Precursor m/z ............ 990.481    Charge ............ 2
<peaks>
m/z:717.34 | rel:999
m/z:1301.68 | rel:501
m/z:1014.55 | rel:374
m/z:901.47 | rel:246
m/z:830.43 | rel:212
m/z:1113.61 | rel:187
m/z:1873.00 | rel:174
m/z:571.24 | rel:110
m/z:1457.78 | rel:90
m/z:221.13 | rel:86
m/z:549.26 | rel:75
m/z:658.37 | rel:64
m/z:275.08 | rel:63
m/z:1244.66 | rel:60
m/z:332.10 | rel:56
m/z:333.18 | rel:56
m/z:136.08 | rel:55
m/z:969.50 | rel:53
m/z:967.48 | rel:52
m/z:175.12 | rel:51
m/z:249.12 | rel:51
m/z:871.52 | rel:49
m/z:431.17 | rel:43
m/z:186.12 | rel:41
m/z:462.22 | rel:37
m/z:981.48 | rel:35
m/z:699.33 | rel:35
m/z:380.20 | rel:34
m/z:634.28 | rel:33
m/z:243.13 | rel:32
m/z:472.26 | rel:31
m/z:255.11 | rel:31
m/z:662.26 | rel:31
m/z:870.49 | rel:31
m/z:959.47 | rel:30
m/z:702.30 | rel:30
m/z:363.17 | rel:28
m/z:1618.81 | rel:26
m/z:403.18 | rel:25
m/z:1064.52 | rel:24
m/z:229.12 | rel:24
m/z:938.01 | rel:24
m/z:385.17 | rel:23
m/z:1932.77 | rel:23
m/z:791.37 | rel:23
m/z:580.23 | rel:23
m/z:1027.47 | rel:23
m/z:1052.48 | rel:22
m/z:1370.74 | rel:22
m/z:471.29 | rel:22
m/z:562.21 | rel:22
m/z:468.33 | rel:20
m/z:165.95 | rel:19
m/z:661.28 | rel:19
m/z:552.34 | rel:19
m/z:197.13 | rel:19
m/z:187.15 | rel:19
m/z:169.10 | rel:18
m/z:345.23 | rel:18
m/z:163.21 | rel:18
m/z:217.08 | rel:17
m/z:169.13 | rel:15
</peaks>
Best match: TFNC[Carbamidomethyl]GVGMVIALPASEADK, probability 99%
Mods: carbamidomethylation on C4
Formula: C85H138N22O28S2
Calculated mass: 1978.9492 Da
Cleavages seen: 13 of 18
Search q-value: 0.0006
Ions assigned: 169.10 internal PA; 217.08 internal SE; 221.13 a2; 249.12 b2; 275.08 internal NC[Carbamidomethyl]; 332.10 internal NC[Carbamidomethyl]G; 333.18 y3; 363.17 b3; 385.17 internal PASE; 431.17 internal NC[Carbamidomethyl]GV; 462.22 y4; 549.26 y5; 562.21 b5-H2O; 580.23 b5; 661.28 b6-H2O; 662.26 b6-NH3; 699.33 y7-H2O; 717.34 y7; 830.43 y8; 901.47 y9; 981.48 prec-H2O++; 1014.55 y10; 1244.66 y12; 1301.68 y13; 1457.78 y15

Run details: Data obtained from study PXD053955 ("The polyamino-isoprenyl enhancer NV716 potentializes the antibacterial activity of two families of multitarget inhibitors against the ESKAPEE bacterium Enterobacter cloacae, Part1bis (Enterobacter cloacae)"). Source organism: Enterobacter cloacae. The sample: strain: ATCC 23355; material: cell lysate; extract: streptavidin enrichment of click-labelled proteins. Enzyme used for proteolysis: trypsin. The spectra were recorded on Q Exactive Plus. Where isotope peaks gave a fragment's charge, it was converted to its singly charged m/z.